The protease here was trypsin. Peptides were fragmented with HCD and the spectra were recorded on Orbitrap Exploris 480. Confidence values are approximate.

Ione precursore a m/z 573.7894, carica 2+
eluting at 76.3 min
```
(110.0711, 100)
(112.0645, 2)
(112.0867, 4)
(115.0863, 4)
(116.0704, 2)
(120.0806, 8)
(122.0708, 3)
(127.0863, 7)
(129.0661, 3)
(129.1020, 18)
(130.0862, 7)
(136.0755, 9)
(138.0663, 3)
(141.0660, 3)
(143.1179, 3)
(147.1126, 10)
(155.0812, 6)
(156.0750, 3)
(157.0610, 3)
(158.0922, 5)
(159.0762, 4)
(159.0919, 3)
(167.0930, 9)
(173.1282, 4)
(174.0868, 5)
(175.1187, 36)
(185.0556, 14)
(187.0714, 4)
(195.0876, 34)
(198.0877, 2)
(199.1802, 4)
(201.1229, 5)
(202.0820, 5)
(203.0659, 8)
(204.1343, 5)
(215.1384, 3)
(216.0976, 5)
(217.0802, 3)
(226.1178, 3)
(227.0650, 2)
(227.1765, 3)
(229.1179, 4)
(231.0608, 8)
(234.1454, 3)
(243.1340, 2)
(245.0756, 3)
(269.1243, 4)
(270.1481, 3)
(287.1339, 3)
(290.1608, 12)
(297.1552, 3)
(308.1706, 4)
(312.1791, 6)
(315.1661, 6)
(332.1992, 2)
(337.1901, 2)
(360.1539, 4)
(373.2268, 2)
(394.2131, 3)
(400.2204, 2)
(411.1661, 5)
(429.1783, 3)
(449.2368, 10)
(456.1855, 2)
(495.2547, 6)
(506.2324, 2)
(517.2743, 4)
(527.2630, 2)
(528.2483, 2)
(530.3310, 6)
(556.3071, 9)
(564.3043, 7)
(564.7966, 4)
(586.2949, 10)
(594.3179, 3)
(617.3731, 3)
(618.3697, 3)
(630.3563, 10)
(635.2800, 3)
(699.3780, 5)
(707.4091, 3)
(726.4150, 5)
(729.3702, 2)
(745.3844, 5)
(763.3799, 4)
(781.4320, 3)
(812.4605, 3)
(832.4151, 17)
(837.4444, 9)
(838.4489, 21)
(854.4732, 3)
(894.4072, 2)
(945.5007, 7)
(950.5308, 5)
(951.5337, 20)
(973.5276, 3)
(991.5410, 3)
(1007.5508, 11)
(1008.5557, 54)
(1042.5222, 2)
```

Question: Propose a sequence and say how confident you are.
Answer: NSLSDLNIDR
Estimated confidence: secure

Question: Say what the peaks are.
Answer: immonium R-NH3 112.0867 | y1-NH3 158.0922 | a2 174.0868 | y1 175.1187 | b2-NH3 185.0556 | b2 202.0820 | b3-H2O 297.1552 | b3 315.1661 | y4 517.2743 | y5 630.3563 | y6 745.3844 | y7 832.4151 | y8 945.5007

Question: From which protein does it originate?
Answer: Rho GTPase-activating protein 35 (Arhgap35, Q91YM2), residues 588 to 597.

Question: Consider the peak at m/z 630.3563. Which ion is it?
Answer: Ion y5 is the peak at m/z 630.3563: the last 5 residues (LNIDR), charge 1+.

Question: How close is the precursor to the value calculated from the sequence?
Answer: The calculated m/z equals 573.7911; accordingly, the error equals -3.0 ppm.

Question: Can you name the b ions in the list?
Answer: b2 and b3.